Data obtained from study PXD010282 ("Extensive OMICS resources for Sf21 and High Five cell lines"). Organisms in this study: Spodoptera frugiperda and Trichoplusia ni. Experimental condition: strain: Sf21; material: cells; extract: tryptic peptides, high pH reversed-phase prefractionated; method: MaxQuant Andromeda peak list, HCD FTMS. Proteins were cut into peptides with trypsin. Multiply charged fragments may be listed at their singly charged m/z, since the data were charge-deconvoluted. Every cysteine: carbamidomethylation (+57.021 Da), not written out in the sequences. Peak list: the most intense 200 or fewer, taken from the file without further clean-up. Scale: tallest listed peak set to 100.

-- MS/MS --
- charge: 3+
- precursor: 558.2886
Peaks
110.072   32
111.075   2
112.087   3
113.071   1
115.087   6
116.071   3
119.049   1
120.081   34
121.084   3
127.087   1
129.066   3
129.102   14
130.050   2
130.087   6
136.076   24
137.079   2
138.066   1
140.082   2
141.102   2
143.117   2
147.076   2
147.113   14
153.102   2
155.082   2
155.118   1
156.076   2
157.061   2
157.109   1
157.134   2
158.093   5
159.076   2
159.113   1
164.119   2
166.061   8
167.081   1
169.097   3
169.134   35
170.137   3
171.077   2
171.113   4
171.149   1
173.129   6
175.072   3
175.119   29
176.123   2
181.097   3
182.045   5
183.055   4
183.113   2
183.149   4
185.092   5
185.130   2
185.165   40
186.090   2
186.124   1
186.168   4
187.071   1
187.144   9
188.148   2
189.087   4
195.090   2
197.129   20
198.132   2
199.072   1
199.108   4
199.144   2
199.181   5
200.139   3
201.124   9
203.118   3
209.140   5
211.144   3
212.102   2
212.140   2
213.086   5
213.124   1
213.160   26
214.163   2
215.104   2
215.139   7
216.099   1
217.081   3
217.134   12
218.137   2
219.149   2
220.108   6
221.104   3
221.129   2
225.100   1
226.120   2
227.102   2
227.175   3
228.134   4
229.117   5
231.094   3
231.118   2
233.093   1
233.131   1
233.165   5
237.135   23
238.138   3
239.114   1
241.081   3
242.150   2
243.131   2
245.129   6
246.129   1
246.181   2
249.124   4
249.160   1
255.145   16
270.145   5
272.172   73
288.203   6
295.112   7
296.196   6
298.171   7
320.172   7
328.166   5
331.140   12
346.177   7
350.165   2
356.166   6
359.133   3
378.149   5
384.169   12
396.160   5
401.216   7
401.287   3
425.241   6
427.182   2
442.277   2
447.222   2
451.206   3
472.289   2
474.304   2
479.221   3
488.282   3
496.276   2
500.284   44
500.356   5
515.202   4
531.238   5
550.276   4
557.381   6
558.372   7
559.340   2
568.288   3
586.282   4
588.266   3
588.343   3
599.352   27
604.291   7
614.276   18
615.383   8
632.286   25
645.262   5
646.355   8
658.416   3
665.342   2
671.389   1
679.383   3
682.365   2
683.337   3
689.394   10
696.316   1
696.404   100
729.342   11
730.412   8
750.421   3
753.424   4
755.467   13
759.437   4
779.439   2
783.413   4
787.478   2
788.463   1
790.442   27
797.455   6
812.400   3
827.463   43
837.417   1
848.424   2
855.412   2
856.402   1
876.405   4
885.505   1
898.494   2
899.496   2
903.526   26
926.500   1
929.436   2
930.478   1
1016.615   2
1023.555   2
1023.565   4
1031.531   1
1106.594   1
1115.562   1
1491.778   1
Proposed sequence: VHM[Oxidation]FTPFTPVVEPR
ID confidence: high
Modified residues: oxidation on M3; Chemical formula: C78H117N19O20S; Monoisotopic mass: 1671.8443 Da; Precursor mass error: -0.2 ppm; Bond coverage: 12 of 13; Neutral mass: 1671.844 Da; Residues whose order the peaks leave open: V1-H2
Ion assignments: 696.40 = y6, 272.17 = y2, 500.28 = y4, 169.13 = internal PV-CO, 120.08 = imm(F), 110.07 = imm(H), 175.12 = y1, 599.35 = y5, 632.29 = b5, 237.14 = b2, 197.13 = internal PV, 614.28 = b5-H2O, 255.15 = y2-NH3, 384.17 = b3, 217.13 = internal PF-CO, 729.34 = b6, 201.12 = internal VE-CO, 401.22 = y3, 346.18 = internal FTP, 295.11 = internal M[Oxidation]F, 320.17 = b3-CH4SO, 604.29 = a5, 425.24 = internal PVVE, 245.13 = internal PF, 356.17 = b6-H2O++, 797.46 = y7, 296.20 = internal PVV, 209.14 = a2, 396.16 = internal M[Oxidation]FT, 328.17 = internal FTP-H2O, 531.24 = b4, 229.12 = internal VE, 158.09 = y1-NH3, 378.15 = internal M[Oxidation]FT-H2O, 249.12 = internal FT, 199.11 = internal TP, 171.11 = internal TP-CO, 876.41 = b7, 1023.57 = y9-H2O, 568.29 = b5-CH4SO, 121.08 = imm(F) isotope, 679.38 = y6-NH3, 181.10 = internal TP-H2O, 238.14 = b2 isotope, 170.14 = internal PV-CO isotope, 112.09 = imm(R-NH3), 221.13 = internal FT-CO, 665.34 = b6-CH4SO, 779.44 = y7-H2O, 176.12 = y1 isotope, 198.13 = internal PV isotope, 199.14 = internal VV, 447.22 = internal TPFT, 111.08 = imm(H) isotope, 218.14 = internal PF-CO isotope, 227.10 = internal EP, 157.11 = y1-H2O, 171.15 = internal VV-CO, 246.13 = internal PF isotope